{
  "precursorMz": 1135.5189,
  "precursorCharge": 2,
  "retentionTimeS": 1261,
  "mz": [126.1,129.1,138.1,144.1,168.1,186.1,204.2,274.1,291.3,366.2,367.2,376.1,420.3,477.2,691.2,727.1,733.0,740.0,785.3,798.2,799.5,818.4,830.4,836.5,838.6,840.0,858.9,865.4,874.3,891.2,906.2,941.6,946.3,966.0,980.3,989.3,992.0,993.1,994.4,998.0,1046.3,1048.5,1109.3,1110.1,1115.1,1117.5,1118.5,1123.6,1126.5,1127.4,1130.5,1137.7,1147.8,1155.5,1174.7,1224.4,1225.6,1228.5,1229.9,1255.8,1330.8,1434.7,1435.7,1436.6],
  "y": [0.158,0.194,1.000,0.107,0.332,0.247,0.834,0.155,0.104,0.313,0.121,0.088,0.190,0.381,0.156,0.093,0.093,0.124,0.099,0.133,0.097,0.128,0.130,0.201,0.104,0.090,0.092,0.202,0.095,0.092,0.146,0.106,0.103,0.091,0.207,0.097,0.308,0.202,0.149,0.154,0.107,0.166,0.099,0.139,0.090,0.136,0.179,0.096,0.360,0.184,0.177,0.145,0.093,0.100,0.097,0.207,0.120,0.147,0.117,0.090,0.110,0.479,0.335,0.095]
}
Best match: ACTSQGCGKPITEESSTLGEGSK
Est. probability: 0.99
Mods: none
Chemical formula: C90H152N26O38S2
Calculated monoisotopic mass: 2269.0202 Da
Precursor mass error: +1.3 ppm
Matched intensity: 35%
Bond coverage: 10 of 22
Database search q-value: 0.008
Protein: Neural cell adhesion molecule L1-like protein (CHL1, O00533)
Residues: 995-1017
Taxon: Homo sapiens
Residues whose order the peaks leave open: A1-C2, S4-K9, P10-I11, S15-L18, G21-K23
Fragment matches: y3+ 291.3, y4+ 420.3, y5+ 477.2, y9+ 865.4, y10+ 994.4, y11+ 1123.6, y12+ 1224.4, y14+ 1434.7, y20++ 998.0, y21++ 1048.5, b9+ 836.5, b11+ 1046.3, y1-H2O+ 129.1, y3-NH3+ 274.1, b9-H2O+ 818.4, b12-NH3+ 1130.5, y7+ or b8-NH3+ 691.2, precursor-H2O++ 1126.5, y12+ iso1 1225.6, y14+ iso1 1435.7

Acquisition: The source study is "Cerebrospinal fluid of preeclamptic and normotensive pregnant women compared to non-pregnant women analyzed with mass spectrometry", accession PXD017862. The analysed material came from Homo sapiens. Recorded for this sample: material: cerebrospinal fluid; clinical group: non-pregnant. Enzymatic digestion was performed using trypsin. Instrument and fragmentation method: Orbitrap Fusion Lumos, HCD. Low-resolution MS/MS; allow 0.5 m/z on fragment masses.